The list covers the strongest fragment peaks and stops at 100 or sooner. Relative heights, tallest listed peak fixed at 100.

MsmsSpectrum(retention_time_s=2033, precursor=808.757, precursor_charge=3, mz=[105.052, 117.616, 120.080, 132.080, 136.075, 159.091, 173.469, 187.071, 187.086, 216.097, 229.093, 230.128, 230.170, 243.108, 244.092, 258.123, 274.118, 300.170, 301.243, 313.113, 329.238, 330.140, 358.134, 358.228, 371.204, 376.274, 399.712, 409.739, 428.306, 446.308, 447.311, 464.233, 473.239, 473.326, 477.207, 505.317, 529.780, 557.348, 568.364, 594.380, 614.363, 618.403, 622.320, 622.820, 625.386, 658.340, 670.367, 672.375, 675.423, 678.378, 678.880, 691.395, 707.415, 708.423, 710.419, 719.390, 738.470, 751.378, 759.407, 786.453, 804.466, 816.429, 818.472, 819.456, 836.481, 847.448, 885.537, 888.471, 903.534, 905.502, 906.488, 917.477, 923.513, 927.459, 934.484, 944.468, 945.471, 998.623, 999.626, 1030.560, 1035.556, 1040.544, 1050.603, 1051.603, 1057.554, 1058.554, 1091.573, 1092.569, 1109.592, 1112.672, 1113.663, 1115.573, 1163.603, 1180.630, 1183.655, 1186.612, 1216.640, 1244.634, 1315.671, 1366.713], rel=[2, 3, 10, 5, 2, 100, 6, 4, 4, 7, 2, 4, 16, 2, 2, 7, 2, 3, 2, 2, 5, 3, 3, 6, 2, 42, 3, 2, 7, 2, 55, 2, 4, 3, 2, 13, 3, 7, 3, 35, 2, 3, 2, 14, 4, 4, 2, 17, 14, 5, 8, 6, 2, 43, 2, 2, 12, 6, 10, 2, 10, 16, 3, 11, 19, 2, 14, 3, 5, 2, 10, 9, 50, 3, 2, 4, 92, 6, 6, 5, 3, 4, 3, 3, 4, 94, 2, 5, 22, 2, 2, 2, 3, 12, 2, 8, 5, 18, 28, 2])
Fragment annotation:
* 376.274 = y1 +K[TMT6plex]
* 447.311 = y2 +A
* 594.380 = y3 +F
* 708.423 = y4 +N
* 836.481 = y5 +Q
* 923.513 = y6 +S
* 1109.592 = y7 +W
* 1180.630 = y8 +A
* 1366.713 = y9 +W
* 329.238 = b1 +[TMT6plex]-V
* 428.306 = b2 +V
* 557.348 = b3 +E
* 672.375 = b4 +D
* 759.407 = b5 +S
* 816.429 = b6 +G
* 945.471 = b7 +E
* 1058.554 = b8 +L
* 1244.634 = b9 +W
* 1315.671 = b10 +A
* 691.395 = y4-NH3
* 819.456 = y5-NH3
* 905.502 = y6-H2O
* 906.488 = y6-NH3
* 1091.573 = y7-H2O
* 1092.569 = y7-NH3
* 1163.603 = y8-NH3
* 927.459 = b7-H2O
* 1040.544 = b8-H2O
* 301.243 = a1
* 917.477 = a7
* 1030.560 = a8
* 1216.640 = a9
* 187.071 = int. GE
* 216.097 = int. SQ
* 230.128 = int. WA-CO
* 243.108 = int. QN
* 258.123 = int. WA
* 274.118 = int. WS
* 300.170 = int. LW
* 330.140 = int. SQN
* 371.204 = int. LWA
* 477.207 = int. SQNF
* 120.080 = F immonium
* 159.091 = W immonium
* 230.170 = cleaved tag
Proposed peptide: [TMT6plex]-VVEDSGELWAWSQNFAK[TMT6plex]
ID confidence: 99%
Next best: none in contention
Modified residues: a TMT 6/10/11-plex tag on the N-terminus and a TMT 6/10/11-plex tag on K17; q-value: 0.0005; Species: Chaetomium thermophilum; Neutral mass: 2423.249 Da

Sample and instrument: The biological source of the sample is Thermochaetoides thermophila. Digestion of the proteins employed trypsin. Acquired on Q Exactive Plus with HCD.